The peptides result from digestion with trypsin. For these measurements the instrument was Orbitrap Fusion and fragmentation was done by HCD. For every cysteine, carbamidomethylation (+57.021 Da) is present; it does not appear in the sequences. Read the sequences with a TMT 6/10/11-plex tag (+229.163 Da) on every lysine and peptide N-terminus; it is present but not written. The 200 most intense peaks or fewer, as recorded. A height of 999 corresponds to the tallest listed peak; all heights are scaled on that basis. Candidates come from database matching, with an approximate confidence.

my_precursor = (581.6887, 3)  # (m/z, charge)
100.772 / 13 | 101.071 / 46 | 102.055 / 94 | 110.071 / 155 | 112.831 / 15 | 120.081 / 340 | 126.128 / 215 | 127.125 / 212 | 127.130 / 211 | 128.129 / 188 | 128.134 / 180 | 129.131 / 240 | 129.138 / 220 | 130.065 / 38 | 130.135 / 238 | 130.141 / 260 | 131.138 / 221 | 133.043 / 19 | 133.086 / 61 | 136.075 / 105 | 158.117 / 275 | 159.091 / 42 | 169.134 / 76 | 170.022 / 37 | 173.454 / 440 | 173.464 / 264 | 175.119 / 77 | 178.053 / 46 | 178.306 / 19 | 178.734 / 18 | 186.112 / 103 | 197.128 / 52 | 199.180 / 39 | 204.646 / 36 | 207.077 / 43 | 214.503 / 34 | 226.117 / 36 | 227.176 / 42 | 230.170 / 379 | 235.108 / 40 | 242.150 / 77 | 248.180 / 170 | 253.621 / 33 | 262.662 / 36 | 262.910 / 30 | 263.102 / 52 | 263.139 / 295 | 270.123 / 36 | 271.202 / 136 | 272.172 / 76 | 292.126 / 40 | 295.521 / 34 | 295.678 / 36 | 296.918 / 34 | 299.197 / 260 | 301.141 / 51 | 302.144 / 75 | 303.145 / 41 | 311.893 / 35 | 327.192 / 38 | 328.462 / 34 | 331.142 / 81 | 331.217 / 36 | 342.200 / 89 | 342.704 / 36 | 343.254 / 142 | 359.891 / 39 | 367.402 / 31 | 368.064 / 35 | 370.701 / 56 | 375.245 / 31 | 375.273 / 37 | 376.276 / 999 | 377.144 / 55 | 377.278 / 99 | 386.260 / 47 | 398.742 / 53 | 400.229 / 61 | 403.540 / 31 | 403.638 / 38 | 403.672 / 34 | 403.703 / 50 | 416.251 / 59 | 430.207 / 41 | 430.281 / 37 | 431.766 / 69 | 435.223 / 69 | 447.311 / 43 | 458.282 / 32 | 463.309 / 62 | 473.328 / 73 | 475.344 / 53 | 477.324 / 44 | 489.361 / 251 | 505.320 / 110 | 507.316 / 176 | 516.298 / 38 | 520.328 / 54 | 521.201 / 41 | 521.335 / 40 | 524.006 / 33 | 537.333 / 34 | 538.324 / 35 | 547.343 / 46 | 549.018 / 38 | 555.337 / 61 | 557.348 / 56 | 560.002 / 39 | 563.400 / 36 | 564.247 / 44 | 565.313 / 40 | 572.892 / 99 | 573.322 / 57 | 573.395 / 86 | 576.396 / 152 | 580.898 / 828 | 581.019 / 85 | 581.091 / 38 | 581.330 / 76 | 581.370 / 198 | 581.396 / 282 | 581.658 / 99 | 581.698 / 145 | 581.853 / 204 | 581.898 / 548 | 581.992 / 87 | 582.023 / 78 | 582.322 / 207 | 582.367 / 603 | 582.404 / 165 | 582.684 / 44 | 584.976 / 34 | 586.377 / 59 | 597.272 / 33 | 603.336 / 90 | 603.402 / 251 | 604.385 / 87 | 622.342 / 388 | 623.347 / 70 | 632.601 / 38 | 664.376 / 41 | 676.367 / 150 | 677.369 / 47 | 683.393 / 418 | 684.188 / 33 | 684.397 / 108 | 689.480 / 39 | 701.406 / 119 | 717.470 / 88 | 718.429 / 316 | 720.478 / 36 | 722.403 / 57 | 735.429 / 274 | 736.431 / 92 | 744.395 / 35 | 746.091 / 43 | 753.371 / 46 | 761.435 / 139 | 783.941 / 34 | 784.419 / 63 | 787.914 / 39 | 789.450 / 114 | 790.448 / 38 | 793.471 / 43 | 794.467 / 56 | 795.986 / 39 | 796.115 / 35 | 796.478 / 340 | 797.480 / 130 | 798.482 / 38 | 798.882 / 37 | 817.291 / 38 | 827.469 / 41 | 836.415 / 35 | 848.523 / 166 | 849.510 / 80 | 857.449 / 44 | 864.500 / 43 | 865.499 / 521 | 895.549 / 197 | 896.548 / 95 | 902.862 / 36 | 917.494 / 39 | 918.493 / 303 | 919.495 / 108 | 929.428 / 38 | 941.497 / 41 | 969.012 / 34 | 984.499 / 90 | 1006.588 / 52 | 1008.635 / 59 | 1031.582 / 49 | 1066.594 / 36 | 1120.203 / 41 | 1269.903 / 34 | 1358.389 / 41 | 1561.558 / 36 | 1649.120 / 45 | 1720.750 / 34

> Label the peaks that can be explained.
101.071 -> imm(Q), 126.128 -> tag reporter, 127.125 -> tag reporter, 127.130 -> tag reporter, 128.129 -> tag reporter, 128.134 -> tag reporter, 129.131 -> tag reporter, 129.138 -> tag reporter, 130.135 -> tag reporter, 130.141 -> tag reporter, 131.138 -> tag reporter, 230.170 -> whole tag, 342.200 -> ILD internal, 343.254 -> b1, 376.276 -> y1, 377.278 -> y1 isotope, 416.251 -> y5-NH3++, 507.316 -> y2, 555.337 -> b3, 622.342 -> y3, 623.347 -> y3 isotope, 683.393 -> b4, 684.397 -> b4 isotope, 735.429 -> y4, 736.431 -> y4 isotope, 796.478 -> b5, 797.480 -> b5 isotope, 798.482 -> b5 2nd isotope, 848.523 -> y5, 895.549 -> b6, 896.548 -> b6 isotope, 1008.635 -> b7

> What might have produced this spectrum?
IPDQLVILDMK
Reliability: 0.99
Other possibilities: none

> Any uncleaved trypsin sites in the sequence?
Zero missed sites.